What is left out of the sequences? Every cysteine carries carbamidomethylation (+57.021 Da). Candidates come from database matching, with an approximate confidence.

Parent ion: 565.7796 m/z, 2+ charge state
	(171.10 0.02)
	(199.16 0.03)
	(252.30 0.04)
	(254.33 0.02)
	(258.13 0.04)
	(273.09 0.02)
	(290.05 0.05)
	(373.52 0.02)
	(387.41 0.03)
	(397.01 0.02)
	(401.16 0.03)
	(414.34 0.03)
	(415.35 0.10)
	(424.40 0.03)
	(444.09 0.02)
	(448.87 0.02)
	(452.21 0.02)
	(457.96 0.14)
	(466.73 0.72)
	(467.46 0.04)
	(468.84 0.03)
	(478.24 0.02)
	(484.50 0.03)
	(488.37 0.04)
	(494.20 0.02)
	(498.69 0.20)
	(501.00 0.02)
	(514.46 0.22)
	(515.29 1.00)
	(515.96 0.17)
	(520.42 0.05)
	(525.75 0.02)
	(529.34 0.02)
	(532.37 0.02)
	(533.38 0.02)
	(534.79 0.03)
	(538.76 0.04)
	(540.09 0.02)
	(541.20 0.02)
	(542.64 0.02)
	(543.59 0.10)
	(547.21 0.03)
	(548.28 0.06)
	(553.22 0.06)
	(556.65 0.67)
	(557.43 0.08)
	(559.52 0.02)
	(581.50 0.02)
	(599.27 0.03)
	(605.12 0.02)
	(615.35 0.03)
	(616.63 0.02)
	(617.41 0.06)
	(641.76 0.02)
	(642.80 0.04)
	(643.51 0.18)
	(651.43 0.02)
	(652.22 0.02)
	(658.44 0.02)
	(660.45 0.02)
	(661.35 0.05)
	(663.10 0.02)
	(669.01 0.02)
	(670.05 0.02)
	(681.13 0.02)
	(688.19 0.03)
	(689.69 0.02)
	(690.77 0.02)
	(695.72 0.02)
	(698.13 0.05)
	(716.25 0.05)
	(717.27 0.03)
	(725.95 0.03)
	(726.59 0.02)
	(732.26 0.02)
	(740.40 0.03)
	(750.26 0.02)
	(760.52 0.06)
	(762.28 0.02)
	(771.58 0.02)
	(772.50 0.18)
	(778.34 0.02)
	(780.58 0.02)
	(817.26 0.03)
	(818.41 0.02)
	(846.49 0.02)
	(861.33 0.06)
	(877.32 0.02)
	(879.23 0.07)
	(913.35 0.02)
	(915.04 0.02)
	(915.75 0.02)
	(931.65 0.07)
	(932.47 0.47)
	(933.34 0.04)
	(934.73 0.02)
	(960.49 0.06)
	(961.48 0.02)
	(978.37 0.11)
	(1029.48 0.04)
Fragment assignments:
199.16,b2
252.30,y2
415.35,y3
457.96,y7-H2O++
466.73,y7++
488.37,b4
514.46,y4
515.29,y8++
556.65,parent-H2O++
599.27,b5-H2O
617.41,b5
643.51,y5
716.25,b6
717.27,b6 M+1
772.50,y6
861.33,b7-H2O
932.47,y7
933.34,y7 M+1
960.49,b8-H2O
961.48,b8-H2O M+1
978.37,b8
1029.48,y8
Peptide call: TPCEEVYVK[Label:13C(6)] (0.99)
Formula: C43[13C]6H77N11O17S
Precursor mass error: +2.3 ppm
Cleavages seen: 8 of 8
Observed mass: 1129.545 Da
Residues the ladder does not order: none

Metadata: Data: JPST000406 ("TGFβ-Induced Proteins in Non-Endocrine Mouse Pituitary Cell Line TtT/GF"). Species sampled: Mus musculus. Conditions of this sample: strain: TtT/GF; material: cultured cells; silac mix: vehicle (light) and TGFβ (heavy); fraction: fraction 4. Enzyme: trypsin. Data were collected on LTQ Orbitrap. The fragment scans are low resolution (about ±0.5 m/z).